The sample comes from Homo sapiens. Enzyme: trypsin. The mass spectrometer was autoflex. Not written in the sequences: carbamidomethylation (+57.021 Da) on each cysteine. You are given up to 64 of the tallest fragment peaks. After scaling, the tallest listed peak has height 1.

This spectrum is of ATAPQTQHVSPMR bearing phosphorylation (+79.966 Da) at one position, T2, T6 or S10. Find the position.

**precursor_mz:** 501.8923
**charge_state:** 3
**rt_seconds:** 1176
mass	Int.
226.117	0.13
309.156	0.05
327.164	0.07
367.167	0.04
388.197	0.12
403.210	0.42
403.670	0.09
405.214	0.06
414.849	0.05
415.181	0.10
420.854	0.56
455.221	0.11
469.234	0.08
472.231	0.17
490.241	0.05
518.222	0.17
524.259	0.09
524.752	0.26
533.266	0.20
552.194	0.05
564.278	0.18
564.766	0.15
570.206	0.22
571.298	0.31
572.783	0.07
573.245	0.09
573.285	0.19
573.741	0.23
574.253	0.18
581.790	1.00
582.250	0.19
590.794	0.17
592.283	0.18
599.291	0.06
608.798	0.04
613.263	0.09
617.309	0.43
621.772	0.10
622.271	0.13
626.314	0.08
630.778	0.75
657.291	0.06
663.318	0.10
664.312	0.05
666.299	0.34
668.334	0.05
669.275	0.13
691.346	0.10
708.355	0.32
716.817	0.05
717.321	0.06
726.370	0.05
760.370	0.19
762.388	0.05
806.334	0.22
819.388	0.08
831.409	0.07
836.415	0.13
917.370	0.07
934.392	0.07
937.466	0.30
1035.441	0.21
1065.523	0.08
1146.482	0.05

The residue carrying it is S10: ATAPQTQHVS(ph)PMR. With the modification on S10 there is a fit to y4 at 570.206, y5 at 669.275 and y6 at 806.334; with it on T6 there is not. It is S10, and not T2, that fits y4 at 570.206, y10++ at 630.778 and y11++ at 666.299.

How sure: 99%
Assignments:
226.117: b3-H2O
309.156: internal PQT-H2O
327.164: internal PQT
403.210: y3
403.670: y6++
420.854: y10+++
455.221: internal PQTQ
469.234: b5
472.231: y4-H3PO4
518.222: y8++
533.266: y9-H3PO4++
552.194: y4-H2O
570.206: y4
571.298: y5-H3PO4
573.245: y9-H2O++
573.741: y9-NH3++
581.790: y10-H3PO4++
582.250: y9++
592.283: internal PQTQH
617.309: y11-H3PO4++
621.772: y10-H2O++
622.271: y10-H2O++ isotope
630.778: y10++
657.291: y11-H2O++
666.299: y11++
669.275: y5
691.346: internal PQTQHV
708.355: y6-H3PO4
716.817: y12++
717.321: y12++ isotope
806.334: y6
836.415: y7-H3PO4
917.370: y7-NH3
934.392: y7
937.466: y8-H3PO4
1035.441: y8
1065.523: y9-H3PO4